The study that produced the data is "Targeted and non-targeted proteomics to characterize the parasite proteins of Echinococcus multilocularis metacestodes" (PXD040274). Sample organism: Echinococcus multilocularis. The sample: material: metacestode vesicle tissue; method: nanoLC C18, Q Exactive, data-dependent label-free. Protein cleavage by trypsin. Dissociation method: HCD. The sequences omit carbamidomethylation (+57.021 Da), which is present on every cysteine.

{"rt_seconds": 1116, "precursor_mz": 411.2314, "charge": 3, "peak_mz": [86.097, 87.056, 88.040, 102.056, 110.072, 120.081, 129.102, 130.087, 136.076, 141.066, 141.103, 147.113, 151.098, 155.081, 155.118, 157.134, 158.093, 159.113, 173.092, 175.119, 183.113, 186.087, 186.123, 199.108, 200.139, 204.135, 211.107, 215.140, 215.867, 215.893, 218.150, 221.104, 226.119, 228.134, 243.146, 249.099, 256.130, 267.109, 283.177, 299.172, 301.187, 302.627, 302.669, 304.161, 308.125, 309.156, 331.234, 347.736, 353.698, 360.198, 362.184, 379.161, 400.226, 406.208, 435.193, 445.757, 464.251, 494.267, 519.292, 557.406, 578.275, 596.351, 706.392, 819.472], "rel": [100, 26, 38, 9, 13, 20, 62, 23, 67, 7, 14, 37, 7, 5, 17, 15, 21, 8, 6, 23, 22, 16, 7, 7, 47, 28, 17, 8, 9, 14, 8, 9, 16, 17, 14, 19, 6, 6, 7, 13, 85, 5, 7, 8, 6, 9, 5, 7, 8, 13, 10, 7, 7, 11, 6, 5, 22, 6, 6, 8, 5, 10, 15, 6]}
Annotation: 147.11: y1 | 204.14: y2 | 301.19: y3 | 151.10: y3++ | 464.25: y4 | 706.39: y6 | 353.70: y6++ | 819.47: y7 | 445.76: y8++ | 228.13: b2 | 129.10: y1-H2O | 130.09: y1-NH3 | 186.12: y2-H2O | 283.18: y3-H2O | 494.27: y9-NH3++ | 211.11: b2-NH3 | 87.06: a1 | 200.14: a2 | 155.08: int PG | 158.09: int NA-CO | 186.09: int NA | 243.15: int NK | 299.17: int LNA | 406.21: int NKY | 519.29: int INKY | 86.10: L/I immonium | 136.08: Y immonium
Interpretation: NLNAINKYPGK
Conf.: very strong
Modified residues: none; Chemical formula: C55H90N16O16; Matched intensity: 63%; Residues whose order the peaks leave open: N1-L2, N6-K7